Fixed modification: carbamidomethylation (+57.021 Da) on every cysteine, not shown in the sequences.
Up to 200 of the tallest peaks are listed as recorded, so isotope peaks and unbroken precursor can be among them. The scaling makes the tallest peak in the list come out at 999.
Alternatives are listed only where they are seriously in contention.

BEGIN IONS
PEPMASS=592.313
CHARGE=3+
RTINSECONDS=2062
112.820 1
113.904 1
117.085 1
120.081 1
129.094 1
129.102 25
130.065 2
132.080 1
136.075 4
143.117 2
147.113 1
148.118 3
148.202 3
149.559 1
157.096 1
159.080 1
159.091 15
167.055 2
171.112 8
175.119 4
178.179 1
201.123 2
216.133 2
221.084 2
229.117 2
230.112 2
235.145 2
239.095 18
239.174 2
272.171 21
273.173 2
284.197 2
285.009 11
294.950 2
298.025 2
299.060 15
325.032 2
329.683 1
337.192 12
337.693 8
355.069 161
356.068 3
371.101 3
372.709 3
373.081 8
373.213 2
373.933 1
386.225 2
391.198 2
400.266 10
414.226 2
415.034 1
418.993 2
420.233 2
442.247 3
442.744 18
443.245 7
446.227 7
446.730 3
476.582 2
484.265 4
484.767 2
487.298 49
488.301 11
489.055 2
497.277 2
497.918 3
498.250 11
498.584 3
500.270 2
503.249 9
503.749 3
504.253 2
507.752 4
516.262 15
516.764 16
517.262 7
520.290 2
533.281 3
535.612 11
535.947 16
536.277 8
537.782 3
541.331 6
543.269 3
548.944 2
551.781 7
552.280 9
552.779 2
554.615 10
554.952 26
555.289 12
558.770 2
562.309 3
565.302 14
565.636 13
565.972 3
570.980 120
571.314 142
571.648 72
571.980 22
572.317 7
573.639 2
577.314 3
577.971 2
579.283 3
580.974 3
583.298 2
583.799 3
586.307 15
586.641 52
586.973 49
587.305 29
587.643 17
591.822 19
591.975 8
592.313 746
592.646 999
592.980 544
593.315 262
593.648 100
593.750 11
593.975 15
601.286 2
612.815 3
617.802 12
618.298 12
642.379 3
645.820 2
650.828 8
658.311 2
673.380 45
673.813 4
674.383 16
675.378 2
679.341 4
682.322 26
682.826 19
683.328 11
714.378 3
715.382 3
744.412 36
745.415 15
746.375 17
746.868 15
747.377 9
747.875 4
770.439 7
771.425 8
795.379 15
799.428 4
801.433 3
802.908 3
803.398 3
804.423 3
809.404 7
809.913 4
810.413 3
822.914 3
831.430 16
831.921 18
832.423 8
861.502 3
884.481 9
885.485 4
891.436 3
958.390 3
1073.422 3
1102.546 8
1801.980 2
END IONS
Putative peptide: LGLKETQNM[Oxidation]AWSKPR (prob. 0.99)
Modifications: oxidation on M9
Molecular formula: C77H127N23O23S
Monoisotopic mass: 1773.9196 Da
Matched intensity: 83%
Backbone bonds with an ion: 14 of 14
Source protein: Mitochondrial import inner membrane translocase subunit Tim23 (TIMM23, O14925)
Protein positions: 98-112
Taxon: Homo sapiens
Order not fixed by the main ion series: none
Peaks accounted for:
143.117,a(2)
159.091,immonium W
171.112,b(2)
175.119,y(1)
235.145,y(4)-18^2
272.171,y(2)
273.173,y(2) isotope
284.197,b(3)
337.192,y(5)^2
337.693,y(5)^2 isotope
372.709,y(6)^2
373.213,y(6)^2 isotope
400.266,y(3)
414.226,y(7)-64^2
442.744,b(8)^2
443.245,b(8)^2 isotope
446.227,y(7)^2
446.730,y(7)^2 isotope
487.298,y(4)
488.301,y(4) isotope
497.918,y(12)^3
503.249,y(8)^2
503.749,y(8)^2 isotope
504.253,y(8)^2 2nd isotope
507.752,b(9)-17^2
516.262,b(9)^2
516.764,b(9)^2 isotope
517.262,b(9)^2 2nd isotope
535.612,y(13)^3
535.947,y(13)^3 isotope
536.277,y(13)^3 2nd isotope
541.331,b(5)
543.269,b(10)-17^2
551.781,b(10)^2
552.280,b(10)^2 isotope
552.779,b(10)^2 2nd isotope
554.615,y(14)^3
558.770,y(9)-17^2
570.980,parent-64^3
571.314,parent-64^3 isotope
571.648,parent-64^3 2nd isotope
571.980,parent-64^3 3rd isotope
586.307,parent-18^3
586.641,parent-17^3
586.973,parent-17^3 isotope
587.305,parent-17^3 2nd isotope
587.643,parent-17^3 3rd isotope
592.313,parent^3
592.646,parent^3 isotope
592.980,parent^3 2nd isotope
593.315,parent^3 3rd isotope
617.802,y(10)^2
618.298,y(10)^2 isotope
642.379,b(6)
673.380,y(5)
673.813,y(11)-17^2
674.383,y(5) isotope
682.322,y(11)^2
682.826,y(11)^2 isotope
683.328,y(11)^2 2nd isotope
744.412,y(6)
745.415,y(6) isotope
746.375,y(12)^2
770.439,b(7)
799.428,y(14)-64^2
802.908,y(13)^2
822.914,y(14)-17^2
831.430,y(14)^2
884.481,b(8)
885.485,b(8) isotope
891.436,y(7)
1102.546,b(10)

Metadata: Origin (species): Homo sapiens. Protein digestion was performed with trypsin. Fragmentation by HCD.